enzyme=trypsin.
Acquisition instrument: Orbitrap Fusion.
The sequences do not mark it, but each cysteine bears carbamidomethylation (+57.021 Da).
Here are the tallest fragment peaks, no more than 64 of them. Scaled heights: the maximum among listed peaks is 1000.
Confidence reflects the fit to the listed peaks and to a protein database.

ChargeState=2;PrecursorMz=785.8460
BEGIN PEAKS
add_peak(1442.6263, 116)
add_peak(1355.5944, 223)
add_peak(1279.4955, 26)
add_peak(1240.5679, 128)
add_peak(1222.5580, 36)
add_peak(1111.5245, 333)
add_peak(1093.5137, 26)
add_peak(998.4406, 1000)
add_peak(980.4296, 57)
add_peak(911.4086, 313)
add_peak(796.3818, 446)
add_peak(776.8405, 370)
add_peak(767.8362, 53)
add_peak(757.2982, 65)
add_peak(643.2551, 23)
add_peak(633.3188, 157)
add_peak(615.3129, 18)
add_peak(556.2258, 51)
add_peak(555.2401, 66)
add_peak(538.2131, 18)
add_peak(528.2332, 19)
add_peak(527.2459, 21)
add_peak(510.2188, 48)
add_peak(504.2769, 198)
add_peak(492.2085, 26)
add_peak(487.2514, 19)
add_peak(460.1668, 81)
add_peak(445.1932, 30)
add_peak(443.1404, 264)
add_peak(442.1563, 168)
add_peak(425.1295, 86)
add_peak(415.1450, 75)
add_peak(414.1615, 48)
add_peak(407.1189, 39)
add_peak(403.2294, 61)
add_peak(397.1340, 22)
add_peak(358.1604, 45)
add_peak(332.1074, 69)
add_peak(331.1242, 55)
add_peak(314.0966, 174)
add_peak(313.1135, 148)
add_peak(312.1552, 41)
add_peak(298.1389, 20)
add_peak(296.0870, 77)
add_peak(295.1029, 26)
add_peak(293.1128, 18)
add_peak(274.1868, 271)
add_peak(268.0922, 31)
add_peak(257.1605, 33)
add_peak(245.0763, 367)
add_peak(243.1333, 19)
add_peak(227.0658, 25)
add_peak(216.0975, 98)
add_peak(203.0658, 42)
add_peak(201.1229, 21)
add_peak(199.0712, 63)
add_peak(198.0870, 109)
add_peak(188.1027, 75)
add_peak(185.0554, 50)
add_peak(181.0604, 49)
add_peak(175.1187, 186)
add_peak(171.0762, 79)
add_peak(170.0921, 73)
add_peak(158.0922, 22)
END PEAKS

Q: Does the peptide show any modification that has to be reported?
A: No, none to report.

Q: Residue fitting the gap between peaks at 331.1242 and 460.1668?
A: The spacing comes out at 129.0426. That corresponds to glutamate (E), residue mass 129.0426.

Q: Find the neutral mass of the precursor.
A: 1569.677 Da. Working: subtract the proton mass 1.00728 from the m/z, then multiply by 2.

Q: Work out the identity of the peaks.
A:
* 175.1187 = y1
* 274.1868 = y2
* 403.2294 = y3
* 504.2769 = y4
* 633.3188 = y5
* 796.3818 = y6
* 911.4086 = y7
* 998.4406 = y8
* 1111.5245 = y9
* 1240.5679 = y10
* 1355.5944 = y11
* 1442.6263 = y12
* 216.0975 = b2
* 331.1242 = b3
* 460.1668 = b4
* 158.0922 = y1-17
* 257.1605 = y2-17
* 487.2514 = y4-17
* 615.3129 = y5-18
* 980.4296 = y8-18
* 1093.5137 = y9-18
* 1222.5580 = y10-18
* 198.0870 = b2-18
* 199.0712 = b2-17
* 313.1135 = b3-18
* 314.0966 = b3-17
* 442.1563 = b4-18
* 443.1404 = b4-17
* 555.2401 = b5-18
* 556.2258 = b5-17
* 643.2551 = b6-17
* 757.2982 = b7-18
* 1279.4955 = b11-18
* 188.1027 = a2
* 776.8405 = precursor-18^2
* 185.0554 = internal SD-18
* 201.1229 = internal LS
* 203.0658 = internal SD
* 227.0658 = internal DE-18
* 243.1333 = internal EL
* 245.0763 = internal DE
* 293.1128 = internal YE
* 332.1074 = internal SDE
* 358.1604 = internal DEL
* 445.1932 = internal SDEL

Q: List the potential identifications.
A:
* QSDELSDYETEVR, probability 0.99

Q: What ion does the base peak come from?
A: The signal at m/z 998.4406 corresponds to y8, namely the last 8 residues (SDYETEVR), charge 1+.

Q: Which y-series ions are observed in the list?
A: y1, y2, y3, y4, y5, y6, y7, y8, y9, y10, y11 and y12.

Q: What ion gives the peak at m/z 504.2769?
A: m/z 504.2769 = y4; the last 4 residues (TEVR), charge 1+.

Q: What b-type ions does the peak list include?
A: b2, b3 and b4.